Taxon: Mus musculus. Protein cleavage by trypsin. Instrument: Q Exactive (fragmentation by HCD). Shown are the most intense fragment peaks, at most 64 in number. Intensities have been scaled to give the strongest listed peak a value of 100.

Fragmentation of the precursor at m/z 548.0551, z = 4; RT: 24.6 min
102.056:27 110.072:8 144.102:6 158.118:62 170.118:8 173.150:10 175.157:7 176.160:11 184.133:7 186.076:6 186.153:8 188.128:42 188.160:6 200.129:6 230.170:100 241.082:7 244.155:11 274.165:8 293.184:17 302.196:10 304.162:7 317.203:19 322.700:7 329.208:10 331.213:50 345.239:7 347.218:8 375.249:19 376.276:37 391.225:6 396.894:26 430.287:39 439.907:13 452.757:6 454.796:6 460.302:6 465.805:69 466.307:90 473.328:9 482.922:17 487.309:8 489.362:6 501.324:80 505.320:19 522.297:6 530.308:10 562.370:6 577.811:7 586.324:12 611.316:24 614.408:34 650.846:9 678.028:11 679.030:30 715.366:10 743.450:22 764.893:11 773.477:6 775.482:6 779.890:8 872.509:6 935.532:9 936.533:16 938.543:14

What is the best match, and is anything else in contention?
{"[TMT6plex]-SLALEEEQRQDREK[TMT6plex]": "99%"}

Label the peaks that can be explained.
Imm-E at 102.06; intact tag at 230.17; y2-H2O++ at 244.16; b1 at 317.20; y3-NH3++ at 322.70; y3++ at 331.21; y1 at 376.28; y7+++ at 396.89; b2 at 430.29; y8+++ at 439.91; y5++ at 452.76; a3 at 473.33; y9+++ at 482.92; y2-H2O at 487.31; b3 at 501.32; y2 at 505.32; y6-NH3++ at 522.30; y7-NH3++ at 586.32; b4 at 614.41; y8-NH3++ at 650.85; y9-NH3++ at 715.37; b5 at 743.45; b11++ at 764.89; y10-NH3++ at 779.89